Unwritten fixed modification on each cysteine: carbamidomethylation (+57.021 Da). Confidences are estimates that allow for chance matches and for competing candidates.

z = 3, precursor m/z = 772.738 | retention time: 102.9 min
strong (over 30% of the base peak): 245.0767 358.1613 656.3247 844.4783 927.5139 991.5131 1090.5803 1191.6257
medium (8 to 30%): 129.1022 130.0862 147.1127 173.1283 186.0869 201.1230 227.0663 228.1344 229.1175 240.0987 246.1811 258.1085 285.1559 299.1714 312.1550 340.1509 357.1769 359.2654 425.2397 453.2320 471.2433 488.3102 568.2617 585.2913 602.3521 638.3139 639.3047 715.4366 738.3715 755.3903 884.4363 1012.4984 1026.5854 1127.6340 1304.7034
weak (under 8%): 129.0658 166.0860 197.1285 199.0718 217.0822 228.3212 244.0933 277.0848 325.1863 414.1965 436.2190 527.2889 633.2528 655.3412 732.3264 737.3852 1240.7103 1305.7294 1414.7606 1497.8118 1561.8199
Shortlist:
* EDILNAVEQLTVM[Oxidation]ELNELVK (prob. 99%)
Elemental formula: C100H170N24O36S | Matched intensity: 91% | Cleavages seen: 18 of 19 | Observed mass: 2315.192 Da | Residues whose order the peaks leave open: E1-D2
Peak assignments:
- y(8), 991.5131
- y(10), 1191.6257
- b(2), 245.0767
- y(8)-CH4SO, 927.5139
- y(9), 1090.5803
- y(7), 844.4783
- b(3), 358.1613
- b(6), 656.3247
- y(10)-CH4SO, 1127.6340
- b(6)-H2O, 638.3139
- y(1), 147.1127
- y(6), 715.4366
- y(5), 602.3521
- y(9)-CH4SO, 1026.5854
- b(7), 755.3903
- int. VEQ, 357.1769
- b(6)-NH3, 639.3047
- b(7)-NH3, 738.3715
- b(4)-H2O, 453.2320
- y(1)-NH3, 130.0862
- y(2), 246.1811
- int. NAV, 285.1559
- int. EQ, 258.1085
- b(2)-H2O, 227.0663
- y(1)-H2O, 129.1022
- b(3)-H2O, 340.1509
- b(9), 1012.4984
- int. LNA, 299.1714
- int. LN, 228.1344
- int. TV-CO, 173.1283
- int. EQ-H2O, 240.0987
- int. TV, 201.1230
- b(5), 585.2913
- int. NA, 186.0869
- y(4), 488.3102
- y(3), 359.2654
- b(8), 884.4363
- b(5)-NH3, 568.2617
- y(11), 1304.7034
- b(4), 471.2433
- int. DI, 229.1175
- int. NAVE, 414.1965
- y(13), 1561.8199
- a(2), 217.0822
- y(11)-CH4SO, 1240.7103
- int. M[Oxidation]E, 277.0848
- int. NE, 244.0933
- b(7)-H2O, 737.3852
- y(13)-CH4SO, 1497.8118
- y(12)-H2O, 1414.7606

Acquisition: Sample organism: Kingella kingae PYKK081. Experimental condition: strain: KK03; genotype: wild type; material: purified type IV pili; medium: chocolate agar. The protease used was trypsin. Recorded on Orbitrap Exploris 480.